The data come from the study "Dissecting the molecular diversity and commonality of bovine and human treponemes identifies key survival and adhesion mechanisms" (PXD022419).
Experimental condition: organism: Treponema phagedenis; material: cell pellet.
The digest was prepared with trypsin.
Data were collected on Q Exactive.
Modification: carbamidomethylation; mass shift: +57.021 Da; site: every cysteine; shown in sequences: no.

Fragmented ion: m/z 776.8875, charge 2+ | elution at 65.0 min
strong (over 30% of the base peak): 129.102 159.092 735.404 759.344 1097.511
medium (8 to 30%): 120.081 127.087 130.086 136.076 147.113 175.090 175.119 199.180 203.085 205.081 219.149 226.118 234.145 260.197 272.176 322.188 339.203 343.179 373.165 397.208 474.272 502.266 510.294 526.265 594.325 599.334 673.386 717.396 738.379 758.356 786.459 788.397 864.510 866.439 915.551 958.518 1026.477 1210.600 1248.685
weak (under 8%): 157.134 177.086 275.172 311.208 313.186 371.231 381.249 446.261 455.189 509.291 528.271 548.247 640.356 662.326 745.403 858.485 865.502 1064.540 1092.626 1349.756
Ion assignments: 147.113 (y1), 234.145 (y2), 397.208 (y3), 510.294 (y4), 735.404 (y7), 866.439 (y8), 1026.477 (y9), 1097.511 (y10), 1210.600 (y11), 343.179 (b3), 130.086 (y1-17), 717.396 (y7-18), 509.291 (b5-18), 129.102 (a2), 226.118 (int. PGA), 339.203 (int. PGAL), 502.266 (int. PGALY), 136.076 (immonium Y), 159.092 (immonium W)
Putative IDs:
1. GVWLACMPGALYSK | firm, 99%
Formula: C71H109N17O18S2; Calculated mass: 1551.7578 Da; Residues the ladder does not order: G1-W3, P8-A10